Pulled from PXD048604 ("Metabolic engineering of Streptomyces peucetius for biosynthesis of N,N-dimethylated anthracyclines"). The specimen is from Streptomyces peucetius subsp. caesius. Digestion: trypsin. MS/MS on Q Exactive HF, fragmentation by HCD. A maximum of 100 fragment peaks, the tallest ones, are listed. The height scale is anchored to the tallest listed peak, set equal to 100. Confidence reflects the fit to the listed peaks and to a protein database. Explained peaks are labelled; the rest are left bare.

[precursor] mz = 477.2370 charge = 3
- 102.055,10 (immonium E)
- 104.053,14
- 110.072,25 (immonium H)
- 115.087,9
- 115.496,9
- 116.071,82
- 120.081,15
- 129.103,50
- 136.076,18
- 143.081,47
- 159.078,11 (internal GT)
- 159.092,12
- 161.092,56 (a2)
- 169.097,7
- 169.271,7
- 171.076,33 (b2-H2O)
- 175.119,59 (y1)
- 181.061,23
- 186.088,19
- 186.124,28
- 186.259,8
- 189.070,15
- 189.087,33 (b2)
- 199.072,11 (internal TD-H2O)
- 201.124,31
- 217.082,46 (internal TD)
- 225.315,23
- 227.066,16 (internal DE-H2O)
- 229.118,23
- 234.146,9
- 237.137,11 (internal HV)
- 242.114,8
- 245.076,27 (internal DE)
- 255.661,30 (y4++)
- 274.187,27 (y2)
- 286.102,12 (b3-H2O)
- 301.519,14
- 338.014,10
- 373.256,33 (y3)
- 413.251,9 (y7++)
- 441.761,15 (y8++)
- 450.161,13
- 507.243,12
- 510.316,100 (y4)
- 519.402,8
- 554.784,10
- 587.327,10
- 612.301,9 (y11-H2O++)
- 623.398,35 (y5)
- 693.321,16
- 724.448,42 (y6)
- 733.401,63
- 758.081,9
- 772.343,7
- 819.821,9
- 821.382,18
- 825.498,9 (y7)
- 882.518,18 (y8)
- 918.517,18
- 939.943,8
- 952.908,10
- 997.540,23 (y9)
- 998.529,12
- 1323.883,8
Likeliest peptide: STDEDGTTIHVVR (0.99)
PTMs: none
Molecular formula: C58H96N18O24
Theoretical neutral mass: 1428.6845 Da
Neutral mass: 1428.689 Da